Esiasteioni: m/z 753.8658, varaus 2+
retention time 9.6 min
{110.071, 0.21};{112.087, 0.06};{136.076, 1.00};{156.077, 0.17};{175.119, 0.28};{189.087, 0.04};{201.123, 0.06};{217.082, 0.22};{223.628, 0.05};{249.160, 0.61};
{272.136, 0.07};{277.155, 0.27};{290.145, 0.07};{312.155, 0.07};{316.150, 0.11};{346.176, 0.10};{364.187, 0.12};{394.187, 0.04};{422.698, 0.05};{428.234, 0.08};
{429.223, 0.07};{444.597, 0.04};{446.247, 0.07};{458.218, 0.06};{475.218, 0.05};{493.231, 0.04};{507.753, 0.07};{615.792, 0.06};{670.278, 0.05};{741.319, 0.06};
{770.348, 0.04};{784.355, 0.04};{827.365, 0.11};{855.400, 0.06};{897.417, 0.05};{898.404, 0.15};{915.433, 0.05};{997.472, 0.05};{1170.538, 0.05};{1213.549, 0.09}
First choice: YLSEVAGPEDRDR 0.99
Modifications: none
Formula: C63H99N19O24
Calculated mass: 1505.7110 Da
Matched intensity: 84%
Precursor neutral mass: 1505.717 Da
Residues the ladder does not order: Y1-L2, P8-D10
Peaks accounted for: Imm-R-NH3 = 112.087; Imm-Y = 136.076; y1 = 175.119; SE-CO internal = 189.087; LS internal = 201.123; SE internal = 217.082; a2 = 249.160; y2-H2O = 272.136; b2 = 277.155; y2 = 290.145; SEV internal = 316.150; b3-H2O = 346.176; b3 = 364.187; y6++ = 394.187; y7++ = 422.698; y3-H2O = 428.234; y3-NH3 = 429.223; y3 = 446.247; y8++ = 458.218; b4-H2O = 475.218; b4 = 493.231; y9++ = 507.753; y11++ = 615.792; y6-NH3 = 770.348; y7-NH3 = 827.365; y8-H2O = 897.417; y8-NH3 = 898.404; y8 = 915.433; y9-NH3 = 997.472; y11-NH3 = 1213.549

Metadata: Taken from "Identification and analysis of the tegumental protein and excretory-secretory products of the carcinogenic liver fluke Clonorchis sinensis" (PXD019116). Species in the dataset: Rattus norvegicus and Clonorchis sinensis. Digestion enzyme: trypsin. Instrument for these spectra: LTQ Orbitrap Elite.